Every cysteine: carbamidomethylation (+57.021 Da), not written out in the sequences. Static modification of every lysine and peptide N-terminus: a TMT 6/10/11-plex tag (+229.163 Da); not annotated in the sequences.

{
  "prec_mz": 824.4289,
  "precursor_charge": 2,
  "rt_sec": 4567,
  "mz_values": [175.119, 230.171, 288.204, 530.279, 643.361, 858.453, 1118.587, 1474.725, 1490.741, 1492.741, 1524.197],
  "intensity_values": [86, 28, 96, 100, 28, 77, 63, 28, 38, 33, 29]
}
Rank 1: GQDLSQIMEEIR
ID confidence: 90%
Could also be: n/a
Chemical formula: C66[13C]4H119N18[15N]O24S
Monoisotopic mass: 1646.8501 Da
Error: -4.1 ppm
Explained intensity: 79%
Bond coverage: 5 of 11
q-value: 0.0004
Measured neutral mass: 1646.843 Da
Identified fragments:
b3	530.279
y2	288.204
y1	175.119
b6	858.453
y9	1118.587
tag ion	230.171
b4	643.361

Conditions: Biological source: Danio rerio. Recorded for this sample: material: testis; time: 21 days exposure. The protease used was trypsin. Acquired on Q Exactive.